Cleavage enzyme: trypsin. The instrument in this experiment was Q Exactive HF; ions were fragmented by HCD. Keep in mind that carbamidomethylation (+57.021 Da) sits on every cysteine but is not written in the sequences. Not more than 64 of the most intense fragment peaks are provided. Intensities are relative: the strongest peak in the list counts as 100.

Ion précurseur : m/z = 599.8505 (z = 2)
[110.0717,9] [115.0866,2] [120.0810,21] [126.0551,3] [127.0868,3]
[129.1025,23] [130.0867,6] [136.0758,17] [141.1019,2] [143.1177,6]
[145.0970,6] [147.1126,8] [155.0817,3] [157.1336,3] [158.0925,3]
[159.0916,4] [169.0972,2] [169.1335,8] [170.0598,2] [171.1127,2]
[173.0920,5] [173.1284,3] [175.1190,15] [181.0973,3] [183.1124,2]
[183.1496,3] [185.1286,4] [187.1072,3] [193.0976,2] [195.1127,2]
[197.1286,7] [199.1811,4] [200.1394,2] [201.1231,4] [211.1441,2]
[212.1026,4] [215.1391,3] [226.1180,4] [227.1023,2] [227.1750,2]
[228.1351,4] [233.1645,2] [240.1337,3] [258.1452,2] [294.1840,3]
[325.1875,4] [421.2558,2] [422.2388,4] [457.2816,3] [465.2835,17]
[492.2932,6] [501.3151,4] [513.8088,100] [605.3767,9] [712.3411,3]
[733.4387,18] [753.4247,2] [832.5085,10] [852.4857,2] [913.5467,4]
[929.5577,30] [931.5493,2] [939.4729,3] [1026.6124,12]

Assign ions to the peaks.
120.08 [imm(F)]; 145.10 [a(2)]; 155.08 [b(2)-H2O]; 157.13 [internal LA-CO]; 158.09 [y(1)-NH3]; 169.13 [internal PV-CO]; 173.09 [b(2)]; 175.12 [y(1)]; 185.13 [internal LA]; 195.11 [internal PP]; 197.13 [internal PV]; 200.14 [internal VQ-CO]; 228.14 [internal VQ]; 294.18 [internal PPV]; 325.19 [internal PVQ]; 421.26 [y(3)]; 422.24 [internal PPVQ]; 465.28 [y(8)^2+]; 492.29 [y(4)]; 513.81 [y(9)^2+]; 605.38 [y(5)]; 733.44 [y(6)]; 832.51 [y(7)]; 929.56 [y(8)]; 1026.61 [y(9)]

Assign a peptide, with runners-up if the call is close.
* ATPPVQLAFVR	high, 99%

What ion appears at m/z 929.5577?
m/z 929.5577 corresponds to y(8), i.e. the last 8 residues (PVQLAFVR), charge 1+.

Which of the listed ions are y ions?
y1, y3, y4, y5, y6, y7, y8 and y9.

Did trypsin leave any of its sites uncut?
No.